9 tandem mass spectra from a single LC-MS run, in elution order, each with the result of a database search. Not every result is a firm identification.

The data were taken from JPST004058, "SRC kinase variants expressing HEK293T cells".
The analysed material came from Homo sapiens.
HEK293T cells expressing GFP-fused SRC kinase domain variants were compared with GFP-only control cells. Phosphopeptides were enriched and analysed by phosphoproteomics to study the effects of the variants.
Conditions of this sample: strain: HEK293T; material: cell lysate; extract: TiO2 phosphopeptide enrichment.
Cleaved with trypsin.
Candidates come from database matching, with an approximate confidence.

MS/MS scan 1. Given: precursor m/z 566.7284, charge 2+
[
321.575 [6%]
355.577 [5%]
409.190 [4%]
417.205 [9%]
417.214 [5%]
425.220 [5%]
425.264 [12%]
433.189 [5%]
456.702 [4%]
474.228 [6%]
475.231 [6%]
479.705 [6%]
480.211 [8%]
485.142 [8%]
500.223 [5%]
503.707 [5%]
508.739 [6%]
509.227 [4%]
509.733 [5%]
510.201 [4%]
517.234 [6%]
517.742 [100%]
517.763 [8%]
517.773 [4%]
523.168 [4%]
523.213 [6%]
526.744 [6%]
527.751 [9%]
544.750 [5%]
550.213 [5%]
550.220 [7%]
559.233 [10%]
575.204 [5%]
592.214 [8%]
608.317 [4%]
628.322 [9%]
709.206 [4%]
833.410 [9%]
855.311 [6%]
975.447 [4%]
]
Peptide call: SNS(ph)HSDHIR (tentative) or SNSHS(ph)DHIR (speculative)
The doubt is over which residue is modified.
Protein: UPF0547 protein C16orf87 (C16orf87, Q6PH81)
Protein positions: 89-97
Annotation (best match):
m/z 517.742: prec-98^2+
m/z 425.264: y3
m/z 417.205: y7-98^2+
m/z 833.410: y7-98
m/z 474.228: y8-98^2+
m/z 523.213: y8^2+

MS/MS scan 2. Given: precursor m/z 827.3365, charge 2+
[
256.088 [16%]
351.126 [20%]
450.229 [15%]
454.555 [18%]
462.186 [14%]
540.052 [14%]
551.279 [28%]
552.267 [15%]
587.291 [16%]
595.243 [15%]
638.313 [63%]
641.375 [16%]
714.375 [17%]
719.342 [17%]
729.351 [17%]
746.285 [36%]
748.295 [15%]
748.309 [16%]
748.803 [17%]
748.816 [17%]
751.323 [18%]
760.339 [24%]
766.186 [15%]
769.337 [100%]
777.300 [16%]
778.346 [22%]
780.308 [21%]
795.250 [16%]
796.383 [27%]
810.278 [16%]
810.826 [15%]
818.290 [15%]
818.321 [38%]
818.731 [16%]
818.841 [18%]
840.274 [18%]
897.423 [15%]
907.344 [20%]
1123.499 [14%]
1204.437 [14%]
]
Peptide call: TGSESS(ph)QTGTSTTSSR (tentative) or TGSES(ph)SQTGTSTTSSR (speculative)
The doubt is over which residue is modified.
Protein: Eukaryotic translation initiation factor 4B (EIF4B, P23588)
Protein positions: 420-435
Annotation (best match):
m/z 638.313: y6
m/z 818.321: prec-18^2+
m/z 551.279: y5
m/z 796.383: y8
m/z 778.346: prec-98^2+
m/z 840.274: b8-18
m/z 748.803: y14^2+ iso1
m/z 897.423: y9
m/z 450.229: y4
m/z 748.295: y14^2+
m/z 1204.437: b12
m/z 462.186: b5

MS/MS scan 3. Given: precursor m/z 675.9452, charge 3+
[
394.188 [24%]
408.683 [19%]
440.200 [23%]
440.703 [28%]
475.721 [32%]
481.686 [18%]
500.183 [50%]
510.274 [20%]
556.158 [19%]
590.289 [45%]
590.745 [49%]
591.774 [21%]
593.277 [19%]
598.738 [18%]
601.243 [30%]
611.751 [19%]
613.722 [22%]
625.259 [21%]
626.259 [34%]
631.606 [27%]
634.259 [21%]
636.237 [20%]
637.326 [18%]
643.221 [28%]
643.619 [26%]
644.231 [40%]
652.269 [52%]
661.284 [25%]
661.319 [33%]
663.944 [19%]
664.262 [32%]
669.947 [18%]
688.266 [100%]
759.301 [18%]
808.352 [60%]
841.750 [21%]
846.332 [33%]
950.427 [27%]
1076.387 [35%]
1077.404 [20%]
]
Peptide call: YRGDTSQAADDSASTTGS(ph)R (fair) or YRGDTSQAADDSASTT(ph)GSR (speculative)
The doubt is over which residue is modified.
Protein: Zinc finger and BTB domain-containing protein 1 (ZBTB1, Q9Y2K1)
Protein positions: 284-302
Annotation (best match):
m/z 688.266: y6
m/z 808.352: b7
m/z 500.183: y4
m/z 590.745: b11^2+
m/z 590.289: y6-98
m/z 1076.387: y10
m/z 661.319: y7-98
m/z 846.332: y8
m/z 475.721: b9^2+
m/z 950.427: b9
m/z 440.200: b8^2+
m/z 625.259: b12-18^2+
m/z 634.259: b12^2+
m/z 669.947: prec-18^3+
m/z 759.301: y7

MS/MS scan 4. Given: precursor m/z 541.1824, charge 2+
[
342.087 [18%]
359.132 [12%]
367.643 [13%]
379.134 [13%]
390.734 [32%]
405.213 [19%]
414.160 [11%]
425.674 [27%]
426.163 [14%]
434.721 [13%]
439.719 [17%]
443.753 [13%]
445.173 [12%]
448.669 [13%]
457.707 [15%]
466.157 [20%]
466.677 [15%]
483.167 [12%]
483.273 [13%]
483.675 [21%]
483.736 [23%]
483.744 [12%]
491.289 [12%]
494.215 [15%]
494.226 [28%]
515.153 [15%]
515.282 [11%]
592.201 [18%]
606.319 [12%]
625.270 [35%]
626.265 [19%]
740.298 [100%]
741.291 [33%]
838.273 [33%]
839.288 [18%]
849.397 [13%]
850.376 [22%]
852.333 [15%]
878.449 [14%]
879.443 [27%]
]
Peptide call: DQDMYS(ph)DK (firm)
Precursor error: +2.9 ppm
Cleavages seen: 3 of 7
Protein: Oxysterol-binding protein-related protein 8 (OSBPL8, Q9BZF1)
Protein positions: 323-330
Annotation:
m/z 740.298: y6-98
m/z 625.270: y5-98
m/z 838.273: y6
m/z 494.226: y4-98
m/z 483.675: y7^2+
m/z 342.087: b3-17
m/z 592.201: y4

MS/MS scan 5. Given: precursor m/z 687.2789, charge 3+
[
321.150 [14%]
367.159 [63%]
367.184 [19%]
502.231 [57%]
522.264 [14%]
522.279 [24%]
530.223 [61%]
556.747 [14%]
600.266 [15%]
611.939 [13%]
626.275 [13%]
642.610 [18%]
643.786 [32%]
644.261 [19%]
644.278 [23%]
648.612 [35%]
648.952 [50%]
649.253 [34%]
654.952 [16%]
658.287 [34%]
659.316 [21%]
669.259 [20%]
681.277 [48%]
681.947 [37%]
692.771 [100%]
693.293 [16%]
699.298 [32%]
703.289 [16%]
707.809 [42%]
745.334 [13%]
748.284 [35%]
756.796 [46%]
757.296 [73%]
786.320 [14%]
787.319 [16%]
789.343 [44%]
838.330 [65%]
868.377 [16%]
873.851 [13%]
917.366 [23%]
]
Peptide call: EPSAYQSSTRS(ph)PS(ph)PYSR (fair) or EPSAYQSST(ph)RSPS(ph)PYSR (speculative)
The doubt is over which residue is modified.
Protein: Cyclin-dependent kinase 12 (CDK12, Q9NYV4)
Protein positions: 281-297
Annotation (best match):
m/z 692.771: y11^2+
m/z 757.296: y12^2+ iso1
m/z 838.330: y13^2+
m/z 367.159: b4-18
m/z 530.223: b5-18
m/z 681.277: prec-18^3+
m/z 756.796: y12^2+
m/z 789.343: y13-98^2+
m/z 707.809: y12-98^2+
m/z 748.284: y12-17^2+
m/z 649.253: y10^2+
m/z 658.287: b6-18
m/z 643.786: y11-98^2+
m/z 917.366: y15^2+
m/z 644.261: y16^3+
m/z 868.377: y15-98^2+
m/z 600.266: y10-98^2+
m/z 786.320: y6
m/z 522.264: y4
m/z 556.747: y9-98^2+
m/z 873.851: y14^2+

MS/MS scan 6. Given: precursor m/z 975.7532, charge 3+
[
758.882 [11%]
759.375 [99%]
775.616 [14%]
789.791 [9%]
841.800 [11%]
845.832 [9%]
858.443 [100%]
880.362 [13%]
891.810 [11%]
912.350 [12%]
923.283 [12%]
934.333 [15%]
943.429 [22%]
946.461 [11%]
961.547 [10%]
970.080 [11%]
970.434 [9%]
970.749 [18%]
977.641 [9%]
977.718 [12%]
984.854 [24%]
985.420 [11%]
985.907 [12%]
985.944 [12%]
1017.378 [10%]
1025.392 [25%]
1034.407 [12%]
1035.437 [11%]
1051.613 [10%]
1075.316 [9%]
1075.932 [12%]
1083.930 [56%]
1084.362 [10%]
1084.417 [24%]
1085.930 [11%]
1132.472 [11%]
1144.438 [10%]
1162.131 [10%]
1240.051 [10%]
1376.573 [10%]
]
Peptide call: S(ph)PSPGPNHTSNSSNAS(ph)NATVVPQNSSAR (speculative) or S(ph)PS(ph)PGPNHTSNSSNASNATVVPQNSSAR (speculative) or SPS(ph)PGPNHTSNSSNAS(ph)NATVVPQNSSAR (speculative) or S(ph)PSPGPNHTSNSS(ph)NASNATVVPQNSSAR (speculative)
The doubt is over which residue is modified.
Annotation (best match):
m/z 858.443: y8
m/z 759.375: y7
m/z 1083.930: b21^2+
m/z 1025.392: b10-17
m/z 984.854: b19^2+
m/z 934.333: b18^2+
m/z 1034.407: b20^2+
m/z 985.944: y19^2+
m/z 841.800: b16^2+
m/z 985.420: b20-98^2+
m/z 1132.472: b22^2+
m/z 970.080: prec-17^3+

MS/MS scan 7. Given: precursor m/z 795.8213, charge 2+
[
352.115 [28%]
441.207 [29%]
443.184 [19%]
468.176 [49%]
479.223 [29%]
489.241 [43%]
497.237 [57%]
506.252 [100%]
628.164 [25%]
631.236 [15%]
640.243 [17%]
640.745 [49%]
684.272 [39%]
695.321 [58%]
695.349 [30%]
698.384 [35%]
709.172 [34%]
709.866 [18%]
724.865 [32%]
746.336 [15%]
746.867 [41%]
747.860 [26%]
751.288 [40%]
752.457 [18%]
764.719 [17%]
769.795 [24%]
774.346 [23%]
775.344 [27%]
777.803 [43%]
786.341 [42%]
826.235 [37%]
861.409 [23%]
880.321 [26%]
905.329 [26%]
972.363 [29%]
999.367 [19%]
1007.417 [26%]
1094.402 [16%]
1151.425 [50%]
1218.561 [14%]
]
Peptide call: (pyro)-QLSQGSEEY(ph)ETTR (fair) or (pyro)-QLSQGS(ph)EEYETTR (speculative)
The doubt is over which residue is modified.
Protein: RNA polymerase II elongation factor ELL (ELL, P55199)
Protein positions: 559-571
Annotation (best match):
m/z 506.252: y4
m/z 497.237: b5
m/z 1151.425: y9
m/z 479.223: b5-18
m/z 640.243: y10^2+
m/z 1094.402: y8
m/z 631.236: y10-18^2+

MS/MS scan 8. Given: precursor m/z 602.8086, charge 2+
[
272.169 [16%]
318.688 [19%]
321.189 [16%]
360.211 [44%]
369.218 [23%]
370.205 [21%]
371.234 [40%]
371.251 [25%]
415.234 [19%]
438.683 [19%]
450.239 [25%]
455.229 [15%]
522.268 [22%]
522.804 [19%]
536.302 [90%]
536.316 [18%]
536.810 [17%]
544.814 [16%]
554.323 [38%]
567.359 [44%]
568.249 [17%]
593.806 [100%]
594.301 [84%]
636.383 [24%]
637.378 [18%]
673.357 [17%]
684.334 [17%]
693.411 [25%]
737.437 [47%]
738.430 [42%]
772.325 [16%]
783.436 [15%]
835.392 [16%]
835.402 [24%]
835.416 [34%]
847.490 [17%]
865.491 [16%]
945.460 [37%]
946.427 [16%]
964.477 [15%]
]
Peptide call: QIQTS(ph)PVPVR (firm)
Precursor error: +1.1 ppm
Cleavages seen: 3 of 9
Protein: Serine/threonine-protein kinase LATS2 (LATS2, Q9NRM7)
Protein positions: 572-581
Annotation:
m/z 593.806: prec-18^2+
m/z 594.301: prec-17^2+
m/z 737.437: y7-98
m/z 567.359: y5
m/z 371.234: y3
m/z 945.460: y8-18
m/z 835.402: y7
m/z 636.383: y6-98
m/z 369.218: y7-98^2+
m/z 370.205: b3
m/z 946.427: y8-17
m/z 865.491: y8-98

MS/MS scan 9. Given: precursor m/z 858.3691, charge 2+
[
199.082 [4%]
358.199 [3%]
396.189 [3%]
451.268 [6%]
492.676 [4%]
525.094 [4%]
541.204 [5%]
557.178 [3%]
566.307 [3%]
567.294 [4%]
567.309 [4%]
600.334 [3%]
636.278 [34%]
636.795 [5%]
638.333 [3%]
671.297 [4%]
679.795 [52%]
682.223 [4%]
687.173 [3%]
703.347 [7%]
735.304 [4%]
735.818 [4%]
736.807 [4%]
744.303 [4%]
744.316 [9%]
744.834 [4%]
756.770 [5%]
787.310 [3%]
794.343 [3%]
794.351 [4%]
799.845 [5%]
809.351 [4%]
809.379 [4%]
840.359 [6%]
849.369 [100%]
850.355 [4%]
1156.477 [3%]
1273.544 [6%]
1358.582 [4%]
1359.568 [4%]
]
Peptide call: EVESPY(ph)EVHDYIR (good)
Precursor error: -0.2 ppm
Cleavages seen: 4 of 12
Protein: GRB10-interacting GYF protein 2 (GIGYF2, Q6Y7W6)
Protein positions: 1163-1175
Annotation:
m/z 849.369: prec-18^2+
m/z 679.795: y10^2+
m/z 636.278: y9^2+
m/z 744.316: y11^2+
m/z 451.268: y3
m/z 809.379: prec-98^2+
m/z 735.304: y11-18^2+
m/z 1358.582: y10
m/z 1156.477: y8-18